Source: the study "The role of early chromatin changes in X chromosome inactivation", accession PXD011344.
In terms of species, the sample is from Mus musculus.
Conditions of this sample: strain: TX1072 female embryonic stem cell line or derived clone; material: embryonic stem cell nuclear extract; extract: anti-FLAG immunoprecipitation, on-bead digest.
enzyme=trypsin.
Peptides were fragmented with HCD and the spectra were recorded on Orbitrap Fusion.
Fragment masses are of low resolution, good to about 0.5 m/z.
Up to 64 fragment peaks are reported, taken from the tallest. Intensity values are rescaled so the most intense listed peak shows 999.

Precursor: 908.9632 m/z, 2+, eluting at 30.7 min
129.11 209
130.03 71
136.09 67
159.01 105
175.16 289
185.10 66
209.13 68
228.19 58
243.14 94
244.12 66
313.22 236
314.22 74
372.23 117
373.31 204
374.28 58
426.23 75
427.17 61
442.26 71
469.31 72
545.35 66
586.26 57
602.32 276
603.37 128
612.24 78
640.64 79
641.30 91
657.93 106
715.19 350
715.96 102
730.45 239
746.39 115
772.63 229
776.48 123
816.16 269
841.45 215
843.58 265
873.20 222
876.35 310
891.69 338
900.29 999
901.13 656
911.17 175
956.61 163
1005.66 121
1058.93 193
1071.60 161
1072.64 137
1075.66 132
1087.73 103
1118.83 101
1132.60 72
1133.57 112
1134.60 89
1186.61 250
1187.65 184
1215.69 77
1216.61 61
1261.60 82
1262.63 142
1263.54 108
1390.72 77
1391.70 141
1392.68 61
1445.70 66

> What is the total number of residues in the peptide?
It has 16 residues.

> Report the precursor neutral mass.
From (m/z − 1.00728) × 2 we get 1815.912 Da.

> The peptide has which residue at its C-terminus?
Arginine, i.e. R.

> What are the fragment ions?
175.16: y1 +R
373.31: y3 +VV
545.35: y5 +GD
602.32: y6 +G
730.45: y7 +K
843.58: y8 +L
956.61: y9 +I
1071.60: y10 +D
1186.61: y11 +D
657.93: y12++ +K
715.19: y13++ +N
816.16: y15++ +SD
746.39: b6
1215.69: b10
772.63: y14++ or b14++
900.29: precursor-H2O++
374.28: y3 isotope
603.37: y6 isotope
1072.64: y10 isotope
1187.65: y11 isotope
1216.61: b10 isotope

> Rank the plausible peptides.
WSDNKDDILKGGDVVR
ID confidence: 99%

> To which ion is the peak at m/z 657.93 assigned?
m/z 657.93: y12++, the last 12 residues (KDDILKGGDVVR), charge 2+.